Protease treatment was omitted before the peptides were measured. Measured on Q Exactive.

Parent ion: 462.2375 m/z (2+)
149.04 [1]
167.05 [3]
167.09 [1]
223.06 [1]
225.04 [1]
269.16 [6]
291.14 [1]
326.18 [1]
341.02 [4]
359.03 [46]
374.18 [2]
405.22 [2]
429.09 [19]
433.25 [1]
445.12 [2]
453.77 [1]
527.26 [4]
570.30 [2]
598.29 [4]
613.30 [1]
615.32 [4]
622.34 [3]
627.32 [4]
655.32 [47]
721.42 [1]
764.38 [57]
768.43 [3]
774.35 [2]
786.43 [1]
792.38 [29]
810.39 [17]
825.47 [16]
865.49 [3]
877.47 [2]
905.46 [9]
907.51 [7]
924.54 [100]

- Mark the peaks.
  269.16: y(2) +HL, 326.18: y(3) +G, 613.30: y(6) +SEA, 527.26: b(5), 598.29: b(6) +A, 655.32: b(7) +G, 792.38: b(8) +H, 570.30: a(6), 627.32: a(7), 764.38: a(8)

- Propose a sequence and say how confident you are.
  - GPRSEAGHL	0.99

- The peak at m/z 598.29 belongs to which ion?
  m/z 598.29 corresponds to b(6), i.e. the first 6 residues (GPRSEA), charge 1+.

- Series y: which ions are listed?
  y2, y3 and y6.

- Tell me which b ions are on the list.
  b5, b6, b7 and b8.

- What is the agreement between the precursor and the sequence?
  The theoretical value, m/z 462.2383, yields a relative error of -1.8 ppm.